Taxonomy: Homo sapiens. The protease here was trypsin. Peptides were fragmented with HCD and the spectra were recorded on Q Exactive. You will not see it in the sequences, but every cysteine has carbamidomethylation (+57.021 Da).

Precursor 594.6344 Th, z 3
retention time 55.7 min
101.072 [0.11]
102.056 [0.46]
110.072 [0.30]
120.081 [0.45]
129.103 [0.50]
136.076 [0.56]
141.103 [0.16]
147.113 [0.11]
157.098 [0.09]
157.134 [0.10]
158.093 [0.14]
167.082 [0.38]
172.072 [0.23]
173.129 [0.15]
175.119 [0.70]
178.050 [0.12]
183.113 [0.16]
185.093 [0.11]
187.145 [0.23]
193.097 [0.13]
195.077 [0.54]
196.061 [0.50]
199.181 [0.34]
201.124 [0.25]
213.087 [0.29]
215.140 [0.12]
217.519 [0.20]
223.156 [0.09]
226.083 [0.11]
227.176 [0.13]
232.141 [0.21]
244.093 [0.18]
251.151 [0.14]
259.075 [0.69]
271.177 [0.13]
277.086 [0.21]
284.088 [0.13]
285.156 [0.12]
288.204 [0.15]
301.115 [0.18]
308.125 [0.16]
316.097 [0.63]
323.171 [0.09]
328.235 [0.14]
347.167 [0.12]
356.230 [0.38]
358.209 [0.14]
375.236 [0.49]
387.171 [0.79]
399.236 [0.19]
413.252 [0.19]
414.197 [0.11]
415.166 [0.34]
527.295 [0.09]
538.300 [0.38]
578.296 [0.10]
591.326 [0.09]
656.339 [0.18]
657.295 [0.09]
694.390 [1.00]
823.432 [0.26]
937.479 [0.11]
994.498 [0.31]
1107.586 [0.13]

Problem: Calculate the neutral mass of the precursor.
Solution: The expression (m/z − 1.00728) × 3 evaluates to 1780.881 Da.

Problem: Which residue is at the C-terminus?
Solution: R = arginine.

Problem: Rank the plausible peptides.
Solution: EM[Oxidation]GVK[GG]LGNEVGYSIR
ID confidence: 0.99

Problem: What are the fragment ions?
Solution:
694.39  y6
175.12  y1
259.08  b2-H2O
316.10  b3-H2O
136.08  imm Y
129.10  internal-GV-CO
375.24  y3
102.06  a1
538.30  y4
356.23  internal-K[GG]L
415.17  b4-H2O
994.50  y9
213.09  b2-CH4SO
823.43  y7
201.12  internal-SI
172.07  internal-GN
277.09  b2
399.24  internal-GVK[GG]
413.25  internal-K[GG]LG
244.09  internal-NE
301.12  internal-GNE
308.13  internal-GYS
183.11  internal-SI-H2O
173.13  internal-SI-CO
288.20  y2
358.21  y3-NH3
158.09  y1-NH3
328.24  internal-K[GG]L-CO
1107.59  y10
271.18  y2-NH3
285.16  internal-LGN
414.20  internal-LGNE
226.08  internal-NE-H2O
937.48  y8
578.30  y5-NH3
157.10  internal-GV
527.30  internal-K[GG]LGN

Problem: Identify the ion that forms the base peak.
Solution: The ion at m/z 694.390 is y6, corresponding to the last 6 residues (VGYSIR), charge 1+.

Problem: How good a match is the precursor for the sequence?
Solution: Computed m/z 594.6332, giving +2.0 ppm error.